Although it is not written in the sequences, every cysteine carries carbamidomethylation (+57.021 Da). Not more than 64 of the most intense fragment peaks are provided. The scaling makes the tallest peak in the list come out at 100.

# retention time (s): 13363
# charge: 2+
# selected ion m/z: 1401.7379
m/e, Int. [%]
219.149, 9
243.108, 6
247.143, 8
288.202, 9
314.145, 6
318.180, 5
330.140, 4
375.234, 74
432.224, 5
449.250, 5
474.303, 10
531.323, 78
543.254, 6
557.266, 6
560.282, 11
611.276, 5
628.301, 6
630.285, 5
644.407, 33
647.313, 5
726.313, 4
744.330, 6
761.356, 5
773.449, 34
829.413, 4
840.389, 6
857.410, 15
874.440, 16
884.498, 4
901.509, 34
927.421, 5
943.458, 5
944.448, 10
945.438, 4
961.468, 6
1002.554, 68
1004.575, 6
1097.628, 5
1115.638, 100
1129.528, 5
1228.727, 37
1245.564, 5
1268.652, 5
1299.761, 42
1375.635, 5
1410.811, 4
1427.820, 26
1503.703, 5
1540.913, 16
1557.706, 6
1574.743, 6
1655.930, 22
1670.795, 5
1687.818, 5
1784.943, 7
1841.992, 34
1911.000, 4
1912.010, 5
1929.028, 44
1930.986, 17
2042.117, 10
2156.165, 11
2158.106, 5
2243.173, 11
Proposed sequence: FVANQSNLSGEDLQAILTQEIGVSLR
Confidence in the match: 99%
Mods: none
Error: +1.9 ppm
Bond coverage: 22 of 25
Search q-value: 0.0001
Measured neutral mass: 2801.461 Da
Ions assigned: {"y2": 288.202, "y3": 375.234, "y4": 474.303, "y5": 531.323, "y6": 644.407, "y7": 773.449, "y8": 901.509, "y9": 1002.554, "y10": 1115.638, "y11": 1228.727, "y12": 1299.761, "y13": 1427.820, "y14": 1540.913, "y15": 1655.930, "y17": 1841.992, "y18": 1929.028, "y19": 2042.117, "y20": 2156.165, "y21": 2243.173, "b2": 247.143, "b3": 318.180, "b4": 432.224, "b5": 560.282, "b6": 647.313, "b7": 761.356, "b8": 874.440, "b9": 961.468, "b13": 1375.635, "b14": 1503.703, "b15": 1574.743, "b16": 1687.818, "y10-H2O": 1097.628, "y18-H2O": 1911.000, "y18-NH3": 1912.010, "b5-NH3": 543.254, "b6-NH3": 630.285, "b7-NH3": 744.330, "b8-NH3": 857.410, "b9-H2O": 943.458, "b9-NH3": 944.448, "b11-H2O": 1129.528, "b15-NH3": 1557.706, "b16-NH3": 1670.795, "a2": 219.149, "int NQ": 243.108, "int ANQ": 314.145, "int NQS": 330.140}

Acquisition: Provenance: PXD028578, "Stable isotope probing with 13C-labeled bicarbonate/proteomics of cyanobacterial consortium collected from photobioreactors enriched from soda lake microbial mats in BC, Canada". The sample: organism: cyanobacterial consortium (Candidatus Phormidium alkaliphilum with heterotrophic bacteria); material: cell pellet; treatment: 13C-bicarbonate (2% 13C); setting: stirred photobioreactor, 16:8 h light:dark. The protease used was trypsin. Peptides were fragmented with HCD and the spectra were recorded on Q Exactive.